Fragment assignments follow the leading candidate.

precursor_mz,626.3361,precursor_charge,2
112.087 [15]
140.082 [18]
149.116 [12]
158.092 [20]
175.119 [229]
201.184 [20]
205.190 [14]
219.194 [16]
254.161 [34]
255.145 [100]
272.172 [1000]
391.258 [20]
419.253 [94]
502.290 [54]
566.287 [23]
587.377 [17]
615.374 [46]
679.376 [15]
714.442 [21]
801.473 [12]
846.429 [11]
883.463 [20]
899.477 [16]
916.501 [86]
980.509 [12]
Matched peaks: y(1) = 175.119, y(2) = 272.172, b(1) = 419.253, b(2) = 566.287, b(3) = 679.376, b(6) = 980.509, y(1)-NH3 = 158.092, y(2)-H2O = 254.161, y(2)-NH3 = 255.145, b(2)-CH4SO = 502.290, b(3)-CH4SO = 615.374, b(4)-CH4SO = 714.442, b(5)-CH4SO = 801.473, b(6)-CH4SO = 916.501, a(1) = 391.258, R-NH3 immonium = 112.087
Candidate: [iTRAQ8plex]-NM[Oxidation]LVSDPR (99%)
Molecular formula: C45[13C]7H90N15[15N]O17S; Monoisotopic mass: 1250.6596 Da; Share of listed intensity explained: 92%; Measured neutral mass: 1250.658 Da

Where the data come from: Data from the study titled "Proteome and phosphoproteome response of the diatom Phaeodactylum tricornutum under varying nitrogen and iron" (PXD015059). This one is from Phaeodactylum tricornutum. Conditions of this sample: material: cells. Cleavage enzyme: trypsin. Spectra were acquired on LTQ Orbitrap Velos.